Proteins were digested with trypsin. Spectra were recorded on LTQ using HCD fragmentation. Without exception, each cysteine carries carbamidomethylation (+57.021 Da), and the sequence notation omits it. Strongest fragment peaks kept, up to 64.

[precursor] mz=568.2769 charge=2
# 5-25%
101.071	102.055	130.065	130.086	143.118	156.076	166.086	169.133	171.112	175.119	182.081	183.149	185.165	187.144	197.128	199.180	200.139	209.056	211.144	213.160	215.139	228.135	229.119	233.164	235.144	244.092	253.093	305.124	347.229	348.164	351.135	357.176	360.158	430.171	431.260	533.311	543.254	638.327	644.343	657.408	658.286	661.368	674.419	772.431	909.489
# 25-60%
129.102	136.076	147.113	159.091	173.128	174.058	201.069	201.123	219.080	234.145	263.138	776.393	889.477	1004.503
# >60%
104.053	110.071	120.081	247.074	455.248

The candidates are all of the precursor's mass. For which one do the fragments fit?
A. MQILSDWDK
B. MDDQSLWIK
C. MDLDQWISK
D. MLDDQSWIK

MDLDQWISK, candidate C. The matched b and y ions number 2 for A, 4 for B, 10 for C and 6 for D.

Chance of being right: 99%
Peak labels: 101.071 -> Imm-Q, 104.053 -> Imm-M, 129.102 -> y1-H2O, 130.086 -> y1-NH3, 147.113 -> y1, 159.091 -> Imm-W, 219.080 -> a2, 234.145 -> y2, 247.074 -> b2, 347.229 -> y3, 357.176 -> LDQ internal, 360.158 -> b3, 430.171 -> DQW internal, 533.311 -> y4, 543.254 -> LDQW internal, 644.343 -> y5-NH3, 661.368 -> y5, 776.393 -> y6, 889.477 -> y7, 1004.503 -> y8